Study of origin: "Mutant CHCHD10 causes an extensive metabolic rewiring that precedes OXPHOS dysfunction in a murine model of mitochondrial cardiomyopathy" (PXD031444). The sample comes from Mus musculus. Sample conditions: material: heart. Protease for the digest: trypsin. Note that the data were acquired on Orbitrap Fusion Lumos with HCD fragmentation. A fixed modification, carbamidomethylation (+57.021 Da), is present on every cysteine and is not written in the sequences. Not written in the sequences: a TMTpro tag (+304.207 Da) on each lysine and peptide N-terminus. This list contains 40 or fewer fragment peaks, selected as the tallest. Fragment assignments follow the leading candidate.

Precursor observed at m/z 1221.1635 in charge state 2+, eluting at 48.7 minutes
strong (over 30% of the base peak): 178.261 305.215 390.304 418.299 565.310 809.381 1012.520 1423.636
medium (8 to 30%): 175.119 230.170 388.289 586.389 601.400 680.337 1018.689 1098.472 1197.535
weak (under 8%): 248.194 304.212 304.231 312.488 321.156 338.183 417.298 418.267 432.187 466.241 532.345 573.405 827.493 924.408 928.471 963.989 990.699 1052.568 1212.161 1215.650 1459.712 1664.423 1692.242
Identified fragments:
mz,ion
175.119,y1 +R
338.183,y2 +Y
466.241,y3 +Q
565.310,y4 +V
680.337,y5 +D
809.381,y6 +E
924.408,y7 +D
1098.472,y9 +SS
1197.535,y10 +V
1423.636,y12 +PE
928.471,y13(2+) +K
963.989,y14(2+) +A
1012.520,y15(2+) +P
418.299,b1 +L
586.389,b3 +PA
1018.689,b4 +K
1052.568,b14(2+)
321.156,y2-NH3
390.304,a1
990.699,a4
1212.161,p-H2O(2+)
601.400,PAK internal
827.493,PAKPE internal
305.215,tag ion
ID: LPAKPEVSSDEDVQYR (confident, 99%)
Theoretical neutral mass: 2440.3095 Da
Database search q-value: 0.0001
Protein: Trifunctional enzyme subunit alpha, mitochondrial (Hadha, Q8BMS1)